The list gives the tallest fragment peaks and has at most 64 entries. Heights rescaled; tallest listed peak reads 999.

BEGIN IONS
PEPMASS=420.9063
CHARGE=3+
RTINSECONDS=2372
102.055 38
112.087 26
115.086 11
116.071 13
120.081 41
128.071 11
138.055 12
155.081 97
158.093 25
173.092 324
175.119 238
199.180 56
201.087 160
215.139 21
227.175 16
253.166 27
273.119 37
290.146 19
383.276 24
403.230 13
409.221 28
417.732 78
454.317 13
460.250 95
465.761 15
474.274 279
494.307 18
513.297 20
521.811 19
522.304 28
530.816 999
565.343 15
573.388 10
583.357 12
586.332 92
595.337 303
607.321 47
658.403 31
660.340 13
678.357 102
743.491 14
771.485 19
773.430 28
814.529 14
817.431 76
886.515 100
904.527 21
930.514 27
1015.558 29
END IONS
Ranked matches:
1. AELIRAFGLDR: almost certain
Modifications: none
Molecular formula: C56H93N17O16
Calculated monoisotopic mass: 1259.6986 Da
Assignments:
175.119: y(1)
290.146: y(2)
403.230: y(3)
460.250: y(4)
607.321: y(5)
678.357: y(6)
417.732: y(7)++
474.274: y(8)++
530.816: y(9)++
595.337: y(10)++
201.087: b(2)
583.357: b(5)
158.093: y(1)-NH3
273.119: y(2)-NH3
660.340: y(6)-H2O
817.431: y(7)-NH3
409.221: y(7)-NH3++
930.514: y(8)-NH3
465.761: y(8)-NH3++
521.811: y(9)-H2O++
522.304: y(9)-NH3++
586.332: y(10)-H2O++
565.343: b(5)-H2O
173.092: a(2)
199.180: int. LI-CO
227.175: int. LI
383.276: int. LIR
102.055: imm(E)
112.087: imm(R-NH3)
120.081: imm(F)

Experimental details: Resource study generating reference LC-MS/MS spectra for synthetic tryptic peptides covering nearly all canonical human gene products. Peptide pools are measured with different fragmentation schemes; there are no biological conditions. Conditions of this sample: run type: standard. MS2 fragmentation method: HCD. The peptides are synthetic standards.